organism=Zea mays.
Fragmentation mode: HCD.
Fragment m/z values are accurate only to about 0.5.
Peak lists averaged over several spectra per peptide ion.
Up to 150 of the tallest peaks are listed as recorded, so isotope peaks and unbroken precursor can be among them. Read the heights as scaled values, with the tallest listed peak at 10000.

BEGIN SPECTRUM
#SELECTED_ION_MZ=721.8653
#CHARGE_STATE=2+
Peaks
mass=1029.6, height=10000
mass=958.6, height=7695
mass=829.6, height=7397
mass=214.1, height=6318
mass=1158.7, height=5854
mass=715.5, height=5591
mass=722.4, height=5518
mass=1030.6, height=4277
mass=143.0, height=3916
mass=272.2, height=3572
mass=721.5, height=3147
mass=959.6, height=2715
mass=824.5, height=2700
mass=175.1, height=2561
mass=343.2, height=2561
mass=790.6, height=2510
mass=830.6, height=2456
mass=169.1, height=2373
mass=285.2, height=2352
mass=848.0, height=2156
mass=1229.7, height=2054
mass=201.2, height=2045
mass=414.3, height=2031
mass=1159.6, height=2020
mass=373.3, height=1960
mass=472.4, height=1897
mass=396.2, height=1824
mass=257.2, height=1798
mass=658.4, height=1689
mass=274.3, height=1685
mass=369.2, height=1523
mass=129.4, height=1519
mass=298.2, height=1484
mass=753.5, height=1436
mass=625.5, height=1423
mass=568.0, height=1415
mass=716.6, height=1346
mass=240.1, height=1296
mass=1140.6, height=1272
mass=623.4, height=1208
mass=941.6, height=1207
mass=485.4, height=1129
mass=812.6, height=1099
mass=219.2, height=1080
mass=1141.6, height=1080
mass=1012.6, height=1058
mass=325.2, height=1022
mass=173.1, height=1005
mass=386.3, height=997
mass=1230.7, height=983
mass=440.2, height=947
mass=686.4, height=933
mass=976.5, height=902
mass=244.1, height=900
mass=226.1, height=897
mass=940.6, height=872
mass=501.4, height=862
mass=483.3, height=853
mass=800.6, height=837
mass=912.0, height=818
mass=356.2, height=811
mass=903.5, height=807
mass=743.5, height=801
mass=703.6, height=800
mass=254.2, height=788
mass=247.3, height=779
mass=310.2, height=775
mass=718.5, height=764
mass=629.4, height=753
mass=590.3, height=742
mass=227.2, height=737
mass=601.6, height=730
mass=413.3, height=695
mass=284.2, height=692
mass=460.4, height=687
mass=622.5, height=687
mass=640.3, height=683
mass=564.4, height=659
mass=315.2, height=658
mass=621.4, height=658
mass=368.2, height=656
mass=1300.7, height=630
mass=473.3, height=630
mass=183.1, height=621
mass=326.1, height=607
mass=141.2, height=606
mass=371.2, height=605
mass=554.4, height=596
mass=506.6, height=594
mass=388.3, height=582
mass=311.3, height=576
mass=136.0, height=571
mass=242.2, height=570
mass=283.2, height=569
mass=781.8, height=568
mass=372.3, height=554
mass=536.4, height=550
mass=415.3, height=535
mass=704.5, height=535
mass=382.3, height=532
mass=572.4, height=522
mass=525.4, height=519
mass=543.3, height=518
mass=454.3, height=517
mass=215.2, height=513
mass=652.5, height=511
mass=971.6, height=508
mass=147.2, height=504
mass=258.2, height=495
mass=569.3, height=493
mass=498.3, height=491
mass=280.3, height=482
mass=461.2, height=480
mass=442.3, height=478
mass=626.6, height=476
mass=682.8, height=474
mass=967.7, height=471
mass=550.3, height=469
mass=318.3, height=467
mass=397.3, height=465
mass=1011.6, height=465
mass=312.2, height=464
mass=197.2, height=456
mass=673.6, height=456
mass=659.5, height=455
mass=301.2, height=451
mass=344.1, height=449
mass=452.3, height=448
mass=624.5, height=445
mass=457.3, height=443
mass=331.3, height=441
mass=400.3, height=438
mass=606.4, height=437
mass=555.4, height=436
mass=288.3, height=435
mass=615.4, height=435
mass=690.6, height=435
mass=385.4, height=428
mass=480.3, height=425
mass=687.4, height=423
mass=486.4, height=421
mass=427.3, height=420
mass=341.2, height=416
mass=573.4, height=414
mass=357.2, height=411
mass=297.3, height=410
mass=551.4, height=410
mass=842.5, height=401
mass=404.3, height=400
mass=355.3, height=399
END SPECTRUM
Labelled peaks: 175.1 -> y(1); 274.3 -> y(2); 373.3 -> y(3); 472.4 -> y(4); 601.6 -> y(5); 658.4 -> y(6); 715.5 -> y(7); 829.6 -> y(8); 958.6 -> y(9); 1029.6 -> y(10); 1158.7 -> y(11); 1229.7 -> y(12); 1300.7 -> y(13); 686.4 -> y(14)(2+); 143.0 -> b(2); 214.1 -> b(3); 285.2 -> b(4); 414.3 -> b(5); 485.4 -> b(6); 842.5 -> b(10); 971.6 -> b(11); 355.3 -> y(3)-H2O; 454.3 -> y(4)-H2O; 941.6 -> y(9)-NH3; 1011.6 -> y(10)-H2O; 1012.6 -> y(10)-NH3; 1140.6 -> y(11)-H2O; 396.2 -> b(5)-H2O; 824.5 -> b(10)-H2O; 386.3 -> a(5); 457.3 -> a(6); 257.2 -> a(4) or y(2)-NH3; 397.3 -> b(5)-H2O+i; 473.3 -> y(4)+i; 486.4 -> b(6)+i; 659.5 -> y(6)+i; 716.6 -> y(7)+i; 830.6 -> y(8)+i; 959.6 -> y(9)+i; 1030.6 -> y(10)+i; 1141.6 -> y(11)-H2O+i; 1159.6 -> y(11)+i; 1230.7 -> y(12)+i
Best hit: AAAAEAENGGEVVVR (confidence 99%)
Calculated mass: 1441.7161 Da
Explained intensity: 52%
Order not fixed by the main ion series: none